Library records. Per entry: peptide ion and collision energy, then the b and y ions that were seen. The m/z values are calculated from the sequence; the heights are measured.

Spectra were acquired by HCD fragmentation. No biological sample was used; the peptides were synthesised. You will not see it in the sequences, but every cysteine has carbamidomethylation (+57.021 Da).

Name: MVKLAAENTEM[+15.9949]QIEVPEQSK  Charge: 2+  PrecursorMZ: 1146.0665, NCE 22
[588.2988,100] = y5;[1703.8342,57] = b15;[816.4098,10] = y7;[687.3672,9] = y6;[1475.7233,7] = b13;
[1604.7659,7] = b14;[1031.0121,6] = y18++;[1087.5452,6] = b10;[1548.7211,5] = y13;[1748.8008,5] = y15;
[614.3694,4] = b6;[1073.0138,4] = b19++;[1929.9297,4] = b17

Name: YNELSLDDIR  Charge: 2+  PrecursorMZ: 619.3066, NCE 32
[718.3730,100] = y6;[288.2030,61] = y2;[278.1135,52] = b2;[831.4570,47] = y7;[960.4996,45] = y8;
[407.1561,35] = b3;[631.3409,22] = y5;[518.2569,14] = y4;[403.2299,13] = y3;[1074.5426,12] = y9;
[175.1190,10] = y1;[520.2402,3] = b4;[607.2722,1] = b5

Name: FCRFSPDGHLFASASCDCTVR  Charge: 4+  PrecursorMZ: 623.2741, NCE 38
[552.7376,100] = b9++;[175.1190,58] = y1;[535.2657,57] = y4;[609.2797,57] = b10++;[650.2927,57] = y5;
[967.4091,34] = b8;[682.8138,30] = b11++;[375.2350,24] = y3;[810.3233,20] = y6;[718.3324,19] = b12++;
[910.3876,17] = b7;[968.3925,13] = y8;[897.3553,12] = y7;[698.3079,11] = b5;[268.1365,11] = y4++;
[274.1874,10] = y2;[762.3401,10] = y13++;[1104.4680,10] = b9;[761.8484,6] = b13++;[405.6653,5] = y6++;
[464.2075,3] = b3;[611.2759,3] = b4;[1217.5520,3] = b10;[449.1813,3] = y7++;[349.6576,2] = b5++;
[1126.4615,2] = y10;[484.2082,2] = b8++;[508.5625,2] = y13+++

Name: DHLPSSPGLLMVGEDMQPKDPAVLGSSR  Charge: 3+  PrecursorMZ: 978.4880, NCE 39
[253.0931,100] = b2;[786.4468,64] = y8;[366.1772,32] = b3;[1126.6215,8] = y11;[519.2885,5] = y5;
[406.2045,5] = y4;[175.1190,5] = y1;[901.4738,4] = y9;[618.3569,2] = y6;[1385.7206,2] = y13;
[349.1830,2] = y3;[1686.8115,2] = y16;[904.4523,2] = b9;[689.3940,1] = y7;[262.1510,1] = y2;
[1500.7476,1] = y14;[1029.5687,1] = y10;[1254.6801,1] = y12;[637.2940,1] = b6;[791.3682,1] = b8;
[1785.8800,1] = y17;[515.2880,1] = y10++;[563.8144,1] = y11++;[958.9639,1] = y18++

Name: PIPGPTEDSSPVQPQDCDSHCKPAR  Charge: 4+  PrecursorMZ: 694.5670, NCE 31
[735.8143,100] = y12++;[981.4524,15] = b10;[490.8786,15] = y12+++;[897.9042,11] = y15++;[598.9385,8] = y15+++;
[211.1441,7] = b2;[623.2586,7] = y10++;[343.2088,6] = y3;[855.7079,6] = y23+++;[799.8436,6] = y13++;
[687.2879,5] = y11++;[428.2163,5] = y7++;[1177.5735,4] = b12;[855.4254,4] = y7;[631.3344,3] = y5;
[565.7451,3] = y9++;[894.4203,2] = b9;[1470.6212,2] = y12;[849.3777,2] = y14++;[471.3038,2] = y4;
[175.1190,2] = y1;[692.3614,2] = b7;[563.3188,2] = b6;[1305.6321,2] = b13;[1130.4830,1] = y9;
[1245.5099,1] = y10;[970.4523,1] = y8;[768.3934,1] = y6;[627.9492,1] = y16+++;[804.3499,1] = y21+++;
[807.3883,1] = b8;[941.4202,1] = y16++;[1042.4496,1] = y18++;[365.2183,1] = b4

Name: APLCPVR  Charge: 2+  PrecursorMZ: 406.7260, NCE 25
[371.2074,100] = y6++;[644.3549,47] = y5;[531.2708,41] = y4;[169.0972,14] = b2;[741.4076,8] = y6;
[282.1812,4] = b3;[442.2119,3] = b4;[175.1190,3] = y1;[322.6811,3] = y5++;[266.1390,1] = y4++;
[638.3331,1] = b6;[274.1874,1] = y2;[539.2646,1] = b5

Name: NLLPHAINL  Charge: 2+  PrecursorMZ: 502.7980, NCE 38
[228.1343,100] = b2;[664.3777,50] = y6;[341.2183,43] = b3;[567.3250,34] = y5;[646.3671,33] = b6;
[132.1019,33] = y1;[246.1448,28] = y2;[777.4617,13] = y7;[759.4512,8] = b7;[575.3300,8] = b5;
[430.2660,2] = y4;[359.2289,2] = y3;[323.6872,2] = b6++;[438.2711,1] = b4;[873.4941,1] = b8